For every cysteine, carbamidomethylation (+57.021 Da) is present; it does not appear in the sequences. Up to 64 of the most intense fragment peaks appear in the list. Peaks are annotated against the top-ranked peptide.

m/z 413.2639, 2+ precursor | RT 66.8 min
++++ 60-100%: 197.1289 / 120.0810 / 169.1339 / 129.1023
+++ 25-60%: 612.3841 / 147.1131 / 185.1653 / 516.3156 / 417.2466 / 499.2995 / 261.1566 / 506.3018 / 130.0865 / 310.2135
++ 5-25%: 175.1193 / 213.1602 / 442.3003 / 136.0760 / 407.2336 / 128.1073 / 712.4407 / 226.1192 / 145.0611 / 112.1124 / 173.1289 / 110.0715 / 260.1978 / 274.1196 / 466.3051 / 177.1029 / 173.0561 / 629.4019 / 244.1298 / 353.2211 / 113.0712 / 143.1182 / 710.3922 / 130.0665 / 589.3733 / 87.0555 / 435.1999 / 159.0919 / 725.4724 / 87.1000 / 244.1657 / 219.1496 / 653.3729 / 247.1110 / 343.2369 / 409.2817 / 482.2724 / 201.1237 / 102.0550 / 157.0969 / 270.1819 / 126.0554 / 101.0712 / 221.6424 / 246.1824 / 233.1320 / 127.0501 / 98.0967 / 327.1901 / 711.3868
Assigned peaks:
147.1131  y1
261.1566  y2
417.2466  y4
516.3156  y5
629.4019  y6
197.1289  b2
310.2135  b3
409.2817  b4
466.3051  b5
129.1023  y1-18
130.0865  y1-17
244.1298  y2-17
112.1124  a1
169.1339  a2
270.1819  GLV internal
87.0555  imm N
Top hit: [Delta:H(2)C(2)]-LGLVGVNK - moderate

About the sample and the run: Source organism: Bombyx mori. Sample details: material: whole animal; time: pupa, day 3 post-pupation; stage: pupa. Enzymatic digestion was performed using trypsin. Mass spectrometer Orbitrap Exploris 480, fragmentation HCD.